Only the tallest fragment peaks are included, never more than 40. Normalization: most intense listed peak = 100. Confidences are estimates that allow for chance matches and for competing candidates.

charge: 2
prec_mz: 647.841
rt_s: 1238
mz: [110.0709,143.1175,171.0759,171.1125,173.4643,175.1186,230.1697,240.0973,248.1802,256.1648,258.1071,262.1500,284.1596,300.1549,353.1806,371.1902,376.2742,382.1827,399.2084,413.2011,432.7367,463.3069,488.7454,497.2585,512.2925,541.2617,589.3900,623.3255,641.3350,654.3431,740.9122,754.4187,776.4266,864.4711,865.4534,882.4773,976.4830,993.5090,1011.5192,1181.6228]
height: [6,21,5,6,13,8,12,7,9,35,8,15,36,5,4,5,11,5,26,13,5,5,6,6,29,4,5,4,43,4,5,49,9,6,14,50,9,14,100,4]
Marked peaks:
175.12 → y1 +R
262.15 → y2 +S
399.21 → y3 +H
512.29 → y4 +I
641.34 → y5 +E
754.42 → y6 +L
882.48 → y7 +Q
1011.52 → y8 +E
1181.62 → y10 +GI
171.08 → b2 +(+42.01)-AG
284.16 → b3 +I
413.20 → b4 +E
541.26 → b5 +Q
654.34 → b6 +L
382.18 → y3-NH3
623.33 → y5-H2O
864.47 → y7-H2O
865.45 → y7-NH3
432.74 → y7-H2O^2
993.51 → y8-H2O
497.26 → y8-H2O^2
256.16 → a3
143.12 → int(GI-CO)
171.11 → int(GI)
240.10 → int(EQ-H2O)
258.11 → int(EQ)
300.15 → int(GIE)
353.18 → int(IEQ-H2O)
371.19 → int(IEQ)
110.07 → Imm-H
Best candidate: (+42.01)-AGIEQLEIHSR
Chance of being right: 99%
Competing matches: none in contention
PTMs: acetylation on the N-terminus | Monoisotopic mass: 1293.6677 Da | Protein: Putative oxysterol binding protein (CTHT_0051110, G0SDA8) | Position in protein: 2-12 | Order not fixed by the main ion series: none

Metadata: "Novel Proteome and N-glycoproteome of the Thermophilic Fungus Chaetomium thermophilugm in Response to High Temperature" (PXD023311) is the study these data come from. The sample derives from Thermochaetoides thermophila. Protease: trypsin. How were the spectra acquired? On Q Exactive Plus, using HCD.